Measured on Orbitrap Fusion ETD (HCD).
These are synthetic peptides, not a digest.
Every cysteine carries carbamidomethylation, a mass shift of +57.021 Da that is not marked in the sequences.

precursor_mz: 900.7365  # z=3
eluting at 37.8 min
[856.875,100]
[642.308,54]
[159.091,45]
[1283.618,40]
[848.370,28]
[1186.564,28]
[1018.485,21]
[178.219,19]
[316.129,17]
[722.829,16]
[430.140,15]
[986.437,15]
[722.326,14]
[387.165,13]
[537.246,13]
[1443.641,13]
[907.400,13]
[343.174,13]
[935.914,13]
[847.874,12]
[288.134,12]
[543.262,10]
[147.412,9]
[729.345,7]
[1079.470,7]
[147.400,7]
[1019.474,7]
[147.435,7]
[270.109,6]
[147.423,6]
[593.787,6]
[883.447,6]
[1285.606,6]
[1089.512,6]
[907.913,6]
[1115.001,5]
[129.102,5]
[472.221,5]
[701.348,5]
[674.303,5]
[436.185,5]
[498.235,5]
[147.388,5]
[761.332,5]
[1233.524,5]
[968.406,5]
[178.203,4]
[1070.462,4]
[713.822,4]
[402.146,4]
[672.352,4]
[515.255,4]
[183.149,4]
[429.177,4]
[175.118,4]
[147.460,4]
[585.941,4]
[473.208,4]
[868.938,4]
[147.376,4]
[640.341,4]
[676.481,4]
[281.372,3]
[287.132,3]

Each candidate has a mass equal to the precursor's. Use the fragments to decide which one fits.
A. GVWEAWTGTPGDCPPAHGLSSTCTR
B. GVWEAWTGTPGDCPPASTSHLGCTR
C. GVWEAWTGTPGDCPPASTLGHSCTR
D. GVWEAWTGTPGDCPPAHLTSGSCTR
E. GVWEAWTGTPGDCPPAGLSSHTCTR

Selected: E, GVWEAWTGTPGDCPPAGLSSHTCTR.

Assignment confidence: 0.99
Assignments:
m/z 856.875: y16^2
m/z 642.308: y12^2
m/z 159.091: immonium W
m/z 1283.618: y12
m/z 848.370: y7
m/z 1186.564: y11
m/z 1018.485: y9
m/z 316.129: internal WE
m/z 722.829: y13^2+i
m/z 430.140: internal PGDC
m/z 986.437: y19^2
m/z 722.326: y13^2
m/z 387.165: internal WEA
m/z 537.246: y4
m/z 1443.641: y13
m/z 907.400: y17^2
m/z 343.174: b3
m/z 935.914: y18^2
m/z 847.874: y16-H2O^2
m/z 288.134: internal WT
m/z 543.262: b5
m/z 729.345: b6
m/z 1079.470: y20^2
m/z 1019.474: y9+i
m/z 270.109: internal PGD
m/z 593.787: y11^2
m/z 1089.512: y10
m/z 907.913: y17^2+i
m/z 1115.001: y21^2
m/z 129.102: a2
m/z 472.221: b4
m/z 701.348: a6
m/z 674.303: y5
m/z 761.332: y6
m/z 1070.462: y20-H2O^2
m/z 713.822: y13-NH3^2
m/z 515.255: a5
m/z 175.118: y1